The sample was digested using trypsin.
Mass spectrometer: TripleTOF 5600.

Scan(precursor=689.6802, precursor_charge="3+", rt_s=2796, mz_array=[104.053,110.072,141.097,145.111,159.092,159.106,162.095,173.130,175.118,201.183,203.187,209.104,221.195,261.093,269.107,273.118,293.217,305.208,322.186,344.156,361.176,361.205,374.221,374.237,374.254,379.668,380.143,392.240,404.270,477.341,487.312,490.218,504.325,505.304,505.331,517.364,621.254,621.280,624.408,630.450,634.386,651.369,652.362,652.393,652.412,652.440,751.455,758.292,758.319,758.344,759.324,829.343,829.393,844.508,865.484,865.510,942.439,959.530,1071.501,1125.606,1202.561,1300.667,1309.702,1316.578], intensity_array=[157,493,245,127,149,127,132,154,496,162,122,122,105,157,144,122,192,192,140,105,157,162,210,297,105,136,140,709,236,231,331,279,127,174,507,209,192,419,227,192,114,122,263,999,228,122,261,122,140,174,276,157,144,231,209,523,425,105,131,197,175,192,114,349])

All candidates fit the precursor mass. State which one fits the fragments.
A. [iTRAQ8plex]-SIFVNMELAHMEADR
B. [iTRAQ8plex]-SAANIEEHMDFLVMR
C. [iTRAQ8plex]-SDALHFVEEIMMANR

The answer is A.

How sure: firm, 99%
Fragment matches: {"104.053": "imm(M)", "110.072": "imm(H)", "175.118": "y1", "209.104": "AH internal", "261.093": "ME internal", "269.107": "HM internal", "273.118": "y2-NH3", "305.208": "intact tag", "322.186": "LAH internal", "344.156": "y3-NH3", "361.176": "y3", "379.668": "y6^2+", "392.240": "b1", "477.341": "a2", "487.312": "b2-H2O", "490.218": "y4", "505.331": "b2", "621.254": "y5", "624.408": "a3", "634.386": "b3-H2O", "652.393": "b3", "751.455": "b4", "758.319": "y6", "829.343": "y7", "829.393": "y14-H2O^2+", "865.510": "b5", "942.439": "y8", "1071.501": "y9", "1125.606": "b7", "1202.561": "y10", "1309.702": "b9", "1316.578": "y11"}